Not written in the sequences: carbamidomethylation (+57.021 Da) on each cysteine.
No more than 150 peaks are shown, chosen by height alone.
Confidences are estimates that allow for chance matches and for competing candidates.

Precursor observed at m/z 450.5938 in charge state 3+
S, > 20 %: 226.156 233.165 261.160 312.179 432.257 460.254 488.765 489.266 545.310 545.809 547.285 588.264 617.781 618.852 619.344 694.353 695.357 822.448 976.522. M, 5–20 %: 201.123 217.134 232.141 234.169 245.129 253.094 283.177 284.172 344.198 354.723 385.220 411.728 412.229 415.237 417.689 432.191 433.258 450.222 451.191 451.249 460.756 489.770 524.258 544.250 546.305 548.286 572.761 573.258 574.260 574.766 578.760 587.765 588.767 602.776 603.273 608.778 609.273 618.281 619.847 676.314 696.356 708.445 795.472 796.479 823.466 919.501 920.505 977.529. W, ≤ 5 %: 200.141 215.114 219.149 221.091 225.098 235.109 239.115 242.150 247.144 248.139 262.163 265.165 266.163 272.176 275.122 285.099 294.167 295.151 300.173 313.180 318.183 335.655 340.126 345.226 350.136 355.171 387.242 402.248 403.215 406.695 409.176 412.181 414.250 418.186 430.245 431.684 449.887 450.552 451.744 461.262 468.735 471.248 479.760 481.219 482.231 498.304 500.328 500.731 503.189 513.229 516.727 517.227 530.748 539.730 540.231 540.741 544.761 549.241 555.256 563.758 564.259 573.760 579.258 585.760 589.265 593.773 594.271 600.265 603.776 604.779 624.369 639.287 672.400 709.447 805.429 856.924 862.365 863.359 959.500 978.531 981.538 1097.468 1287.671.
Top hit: IFLGPKFDSLGR [99%]
Chemical formula: C64H100N16O16; Calculated monoisotopic mass: 1348.7503 Da; Matched intensity: 55%; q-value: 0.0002; Organism: Galleria mellonella; Neutral mass: 1348.760 Da; Order not fixed by the main ion series: I1-F2, G11-R12
Ions assigned: 201.123 (internal SL); 215.114 (y2-NH3); 226.156 (internal PK); 232.141 (y2); 233.165 (a2); 234.169 (a2 M+1); 261.160 (b2); 262.163 (b2 M+1); 283.177 (internal GPK); 318.183 (internal FLG); 345.226 (y3); 350.136 (internal FDS); 402.248 (b7^2+); 403.215 (y7-NH3^2+); 411.728 (y7^2+); 412.229 (y7^2+ M+1); 414.250 (y4-H2O); 415.237 (internal FLGP); 430.245 (internal GPKF); 432.257 (y4); 433.258 (y4 M+1); 460.254 (y8^2+); 460.756 (y8^2+ M+1); 461.262 (y8^2+ M+2); 479.760 (y9-H2O^2+); 488.765 (y9^2+); 489.266 (y9^2+ M+1); 489.770 (y9^2+ M+2); 545.310 (y10^2+); 545.809 (y10^2+ M+1); 547.285 (y5); 548.286 (y5 M+1); 694.353 (y6); 695.357 (y6 M+1); 696.356 (y6 M+2); 805.429 (y7-NH3); 822.448 (y7); 919.501 (y8); 920.505 (y8 M+1); 959.500 (y9-NH3); 976.522 (y9); 977.529 (y9 M+1); 978.531 (y9 M+2)

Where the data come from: The sample material stems from Galleria mellonella. Saliva diluted in Tris-Cl/NaCl/DTT/glycerol buffer; tryptic peptides separated on Easy-nLC 1000 with PepMap C18 (15 cm), 60 min gradient; Q Exactive HF, data-dependent top-15 HCD, positive mode; Sequest/Proteome Discoverer search. Digestion enzyme: trypsin. The peptides were measured on Q Exactive HF.